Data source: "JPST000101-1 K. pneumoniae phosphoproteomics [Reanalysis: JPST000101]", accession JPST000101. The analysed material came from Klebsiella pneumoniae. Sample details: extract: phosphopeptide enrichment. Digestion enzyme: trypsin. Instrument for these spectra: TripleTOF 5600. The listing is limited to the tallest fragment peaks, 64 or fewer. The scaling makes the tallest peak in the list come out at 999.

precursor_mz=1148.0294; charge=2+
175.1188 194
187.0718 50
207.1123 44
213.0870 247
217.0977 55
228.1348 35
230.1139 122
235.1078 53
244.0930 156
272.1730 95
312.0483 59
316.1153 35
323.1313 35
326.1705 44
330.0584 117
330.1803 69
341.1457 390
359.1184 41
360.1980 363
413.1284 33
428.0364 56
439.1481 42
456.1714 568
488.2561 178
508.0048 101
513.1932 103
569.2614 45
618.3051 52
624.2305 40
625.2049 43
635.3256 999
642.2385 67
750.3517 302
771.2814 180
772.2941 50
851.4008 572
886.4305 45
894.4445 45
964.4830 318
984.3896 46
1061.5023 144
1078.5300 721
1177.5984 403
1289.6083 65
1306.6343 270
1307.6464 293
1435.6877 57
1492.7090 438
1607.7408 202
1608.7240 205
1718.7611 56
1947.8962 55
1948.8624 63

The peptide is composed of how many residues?
It contains 20 residues.

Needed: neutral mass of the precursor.
From (m/z − 1.00728) × 2 we get 2294.044 Da.

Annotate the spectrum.
y1+ at 175.1188, internal GE at 187.0718, a2+ at 207.1123, internal PD at 213.0870, b2-H2O+ at 217.0977, internal NL at 228.1348, b2+ at 235.1078, internal DQ at 244.0930, internal GEE at 316.1153, internal LPD at 326.1705, b3-H2O+ at 330.1803, internal PDQ at 341.1457, internal DQD at 359.1184, y3+ at 360.1980, internal PDQD at 456.1714, y4+ at 488.2561, internal PDQDG at 513.1932, y5-NH3+ at 618.3051, y5+ at 635.3256, internal PDQDGE at 642.2385, y6+ at 750.3517, y7+ at 851.4008, y8+ at 964.4830, y9-NH3+ at 1061.5023, y9+ at 1078.5300, y10+ at 1177.5984, y11-NH3+ at 1289.6083, y11+ at 1306.6343, y11+ 13C at 1307.6464, y12+ at 1435.6877, y13+ at 1492.7090, y14+ at 1607.7408, y15-NH3+ at 1718.7611

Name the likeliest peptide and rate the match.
{"FSLPDQDGEEVNLTDFQGQR": "near certain"}

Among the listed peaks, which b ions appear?
b2.

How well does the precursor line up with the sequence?
That is an error of -0.4 ppm, since the calculated m/z is 1148.0298.

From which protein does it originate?
thioredoxin-dependent peroxiredoxin (bcp, A0A377VZX4), residues 13 to 32 (other genes whose proteins hold it: 1).